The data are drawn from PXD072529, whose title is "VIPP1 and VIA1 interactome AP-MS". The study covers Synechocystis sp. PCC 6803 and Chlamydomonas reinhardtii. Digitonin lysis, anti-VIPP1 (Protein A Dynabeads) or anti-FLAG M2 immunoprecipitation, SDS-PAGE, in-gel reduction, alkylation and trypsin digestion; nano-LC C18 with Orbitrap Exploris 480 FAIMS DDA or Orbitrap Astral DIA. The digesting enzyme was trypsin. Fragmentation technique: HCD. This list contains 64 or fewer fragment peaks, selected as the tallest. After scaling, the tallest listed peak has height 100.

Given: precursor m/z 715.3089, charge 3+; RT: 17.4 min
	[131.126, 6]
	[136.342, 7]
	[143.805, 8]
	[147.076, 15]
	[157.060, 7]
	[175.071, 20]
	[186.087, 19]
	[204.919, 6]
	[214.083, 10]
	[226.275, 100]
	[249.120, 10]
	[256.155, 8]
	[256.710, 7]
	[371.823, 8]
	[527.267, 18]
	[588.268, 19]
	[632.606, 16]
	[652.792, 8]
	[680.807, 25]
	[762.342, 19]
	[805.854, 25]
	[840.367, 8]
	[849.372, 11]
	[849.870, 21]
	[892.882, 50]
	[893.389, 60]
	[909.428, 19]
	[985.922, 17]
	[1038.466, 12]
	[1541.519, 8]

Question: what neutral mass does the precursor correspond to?
It comes to 2142.905 Da, via (m/z − 1.00728) × 3.

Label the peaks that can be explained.
527.267 y5 | 909.428 y9 | 1038.466 y10 | 588.268 y11²⁺ | 680.807 y13²⁺ | 762.342 y14²⁺ | 805.854 y15²⁺ | 849.372 y16²⁺ | 892.882 y17²⁺ | 175.071 b2 | 840.367 y16-H2O²⁺ | 157.060 b2-H2O | 214.083 b3-H2O | 147.076 a2 | 186.087 int GQ | 849.870 y16²⁺ iso1 | 893.389 y17²⁺ iso1

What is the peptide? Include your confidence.
SSGQSSSYGQHESASHHASGR - confident

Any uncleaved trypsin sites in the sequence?
Count: 0.

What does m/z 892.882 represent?
What appears at m/z 892.882 is y17²⁺, namely the last 17 residues (SSSYGQHESASHHASGR), charge 2+.